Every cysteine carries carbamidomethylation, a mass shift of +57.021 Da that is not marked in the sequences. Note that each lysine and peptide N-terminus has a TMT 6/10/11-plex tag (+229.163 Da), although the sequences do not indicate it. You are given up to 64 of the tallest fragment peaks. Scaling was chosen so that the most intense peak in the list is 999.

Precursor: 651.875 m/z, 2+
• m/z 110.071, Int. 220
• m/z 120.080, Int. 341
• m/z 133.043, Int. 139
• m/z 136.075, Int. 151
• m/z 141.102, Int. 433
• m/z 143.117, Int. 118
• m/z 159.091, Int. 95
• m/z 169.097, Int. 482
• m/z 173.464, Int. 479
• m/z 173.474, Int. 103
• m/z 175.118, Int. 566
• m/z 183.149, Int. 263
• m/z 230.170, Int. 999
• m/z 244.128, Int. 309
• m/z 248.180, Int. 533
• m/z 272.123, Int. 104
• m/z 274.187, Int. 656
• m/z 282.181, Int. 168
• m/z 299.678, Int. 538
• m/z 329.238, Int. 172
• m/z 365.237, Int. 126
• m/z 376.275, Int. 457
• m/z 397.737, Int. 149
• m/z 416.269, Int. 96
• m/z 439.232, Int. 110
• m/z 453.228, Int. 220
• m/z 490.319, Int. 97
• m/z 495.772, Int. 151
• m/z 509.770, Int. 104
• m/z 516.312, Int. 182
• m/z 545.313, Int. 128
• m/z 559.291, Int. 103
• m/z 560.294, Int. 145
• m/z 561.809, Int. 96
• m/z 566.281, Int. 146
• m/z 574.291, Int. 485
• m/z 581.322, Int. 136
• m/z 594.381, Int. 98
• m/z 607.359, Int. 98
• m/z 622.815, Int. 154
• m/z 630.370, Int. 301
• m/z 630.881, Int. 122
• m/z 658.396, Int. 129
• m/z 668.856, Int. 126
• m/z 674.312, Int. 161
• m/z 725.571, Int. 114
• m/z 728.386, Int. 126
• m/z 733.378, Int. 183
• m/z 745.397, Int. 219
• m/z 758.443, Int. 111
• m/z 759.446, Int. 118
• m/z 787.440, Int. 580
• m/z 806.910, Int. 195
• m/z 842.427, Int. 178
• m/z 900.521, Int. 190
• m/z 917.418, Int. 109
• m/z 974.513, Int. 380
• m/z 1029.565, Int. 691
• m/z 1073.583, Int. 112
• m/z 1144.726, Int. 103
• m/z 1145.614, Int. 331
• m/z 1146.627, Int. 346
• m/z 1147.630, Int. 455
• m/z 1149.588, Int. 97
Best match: VSELEIEVR - confident, 99%
Modifications: only the fixed ones; Explained intensity: 32%; Organism: Chaetomium thermophilum; Residues whose order the peaks leave open: none
Peak annotations: [(230.170, "tag ion"), (1029.565, "b7"), (274.187, "y2"), (787.440, "b5"), (175.118, "y1"), (974.513, "y8"), (900.521, "b6"), (516.312, "y4"), (329.238, "b1"), (658.396, "b4"), (545.313, "b3"), (759.446, "a5"), (758.443, "y6"), (416.269, "b2")]

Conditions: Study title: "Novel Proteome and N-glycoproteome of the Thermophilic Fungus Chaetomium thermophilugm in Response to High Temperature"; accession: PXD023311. The biological material was derived from Thermochaetoides thermophila. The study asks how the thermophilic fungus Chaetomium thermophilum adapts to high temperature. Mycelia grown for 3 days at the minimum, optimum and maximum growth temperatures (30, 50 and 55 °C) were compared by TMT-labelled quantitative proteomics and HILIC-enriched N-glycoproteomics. Experimental condition: strain: CGMCC 3.17990; material: mycelium; medium: CCM medium; time: 3 days growth; temperature: 30, 50 and 55 °C mixed in one TMT set; fraction: 6. Peptides were produced with trypsin as the protease. Instrument and fragmentation method: Q Exactive Plus, HCD.